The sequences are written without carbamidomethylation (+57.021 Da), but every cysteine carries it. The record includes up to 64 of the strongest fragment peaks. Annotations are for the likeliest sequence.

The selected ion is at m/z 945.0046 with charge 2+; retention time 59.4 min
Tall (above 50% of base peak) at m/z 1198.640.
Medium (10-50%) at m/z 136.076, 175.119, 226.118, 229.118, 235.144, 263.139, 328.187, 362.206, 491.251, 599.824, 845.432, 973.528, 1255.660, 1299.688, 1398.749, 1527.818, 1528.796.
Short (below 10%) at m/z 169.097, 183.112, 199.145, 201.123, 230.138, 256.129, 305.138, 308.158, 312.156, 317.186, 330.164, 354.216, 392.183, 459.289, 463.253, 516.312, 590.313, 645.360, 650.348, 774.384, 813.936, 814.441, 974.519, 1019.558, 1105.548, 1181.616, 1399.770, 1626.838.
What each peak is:
Imm-Y: 136.08
y1+: 175.12
int. VT-H2O: 183.11
int. VV: 199.15
int. VT: 201.12
int. PQ: 226.12
int. VE: 229.12
a2+: 235.14
b2+: 263.14
int. EVT-H2O: 312.16
int. VVE: 328.19
int. EVT: 330.16
b3+: 362.21
a4+: 463.25
b4+: 491.25
y4+: 516.31
b5+: 590.31
y10++: 599.82
y5+: 645.36
y11++: 650.35
y14++: 813.94
y14++ iso1: 814.44
y7+: 845.43
y8+: 973.53
y10-NH3+: 1181.62
y10+: 1198.64
y11+: 1299.69
y12+: 1398.75
y13+: 1527.82
Sequence: YVVEVTPQKAEEVLER
Match confidence: 99%
Modified residues: none; Mass error: +0.2 ppm; Observed mass: 1887.995 Da

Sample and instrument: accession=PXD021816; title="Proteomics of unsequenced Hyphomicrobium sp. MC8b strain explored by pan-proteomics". Derived from Hyphomicrobium sp. MC8b. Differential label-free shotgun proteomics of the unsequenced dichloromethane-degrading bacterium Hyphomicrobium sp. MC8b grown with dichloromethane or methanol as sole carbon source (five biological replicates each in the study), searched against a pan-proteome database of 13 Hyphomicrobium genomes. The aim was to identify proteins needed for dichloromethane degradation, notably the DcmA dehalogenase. Conditions of this sample: strain: MC8b; material: cells; medium: mineral minimal medium; time: exponential phase; genome: PRJEB40967. Cleavage enzyme: trypsin. The instrument in this experiment was Q Exactive HF.